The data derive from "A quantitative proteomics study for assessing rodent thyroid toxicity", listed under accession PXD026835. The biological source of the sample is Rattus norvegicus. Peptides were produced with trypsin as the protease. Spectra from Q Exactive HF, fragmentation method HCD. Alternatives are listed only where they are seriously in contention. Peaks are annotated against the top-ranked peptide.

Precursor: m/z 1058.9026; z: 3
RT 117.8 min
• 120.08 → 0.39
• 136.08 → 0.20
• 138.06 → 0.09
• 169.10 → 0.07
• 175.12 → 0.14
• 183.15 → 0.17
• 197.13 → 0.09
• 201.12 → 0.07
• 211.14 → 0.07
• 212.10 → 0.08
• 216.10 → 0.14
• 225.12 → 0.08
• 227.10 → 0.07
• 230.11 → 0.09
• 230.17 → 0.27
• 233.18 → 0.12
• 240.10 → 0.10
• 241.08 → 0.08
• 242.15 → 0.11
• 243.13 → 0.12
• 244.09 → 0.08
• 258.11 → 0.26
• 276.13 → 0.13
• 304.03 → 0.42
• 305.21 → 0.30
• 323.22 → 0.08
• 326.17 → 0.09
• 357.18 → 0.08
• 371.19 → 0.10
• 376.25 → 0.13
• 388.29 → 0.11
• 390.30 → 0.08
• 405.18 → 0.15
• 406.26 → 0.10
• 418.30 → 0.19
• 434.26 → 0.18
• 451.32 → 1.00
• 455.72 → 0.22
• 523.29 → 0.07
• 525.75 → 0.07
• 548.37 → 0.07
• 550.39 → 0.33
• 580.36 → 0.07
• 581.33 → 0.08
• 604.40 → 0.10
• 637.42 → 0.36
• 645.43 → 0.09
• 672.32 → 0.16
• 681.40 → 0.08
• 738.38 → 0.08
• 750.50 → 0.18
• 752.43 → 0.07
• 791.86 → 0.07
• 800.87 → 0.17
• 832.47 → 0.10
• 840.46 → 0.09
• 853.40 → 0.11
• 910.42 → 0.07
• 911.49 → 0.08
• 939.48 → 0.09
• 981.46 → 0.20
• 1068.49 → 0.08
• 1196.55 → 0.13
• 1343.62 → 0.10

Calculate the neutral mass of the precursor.
(m/z − 1.00728) × 3 = 3173.686 Da.

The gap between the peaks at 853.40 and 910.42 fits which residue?
A gap of 57.02 fits glycine (G), residue mass 57.02.

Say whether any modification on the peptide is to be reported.
Reportable modification: yes; a TMTpro tag on the N-terminus, oxidation on M2 and a TMTpro tag on K23.

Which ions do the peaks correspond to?
- F immonium, 120.08
- internal-GAS, 216.10
- internal-DGA, 244.09
- whole tag, 305.21
- internal-QEV, 357.18
- internal-LQE, 371.19
- b1+, 376.25
- internal-FQE, 405.18
- y1+, 451.32
- b2+, 523.29
- y2+, 550.39
- y3+, 637.42
- b4+, 738.38
- y4+, 750.50
- b5+, 853.40
- b6+, 910.42
- b7+, 981.46
- b8+, 1068.49
- b9+, 1196.55
- b10+, 1343.62

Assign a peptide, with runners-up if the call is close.
(+304.21)-AM(+15.99)SQDGASQFQEVILQELELSVK(+304.21) (firm, 99%)

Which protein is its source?
UTP--glucose-1-phosphate uridylyltransferase (Ugp2, A0A9K3Y8H8), residues 11 to 33.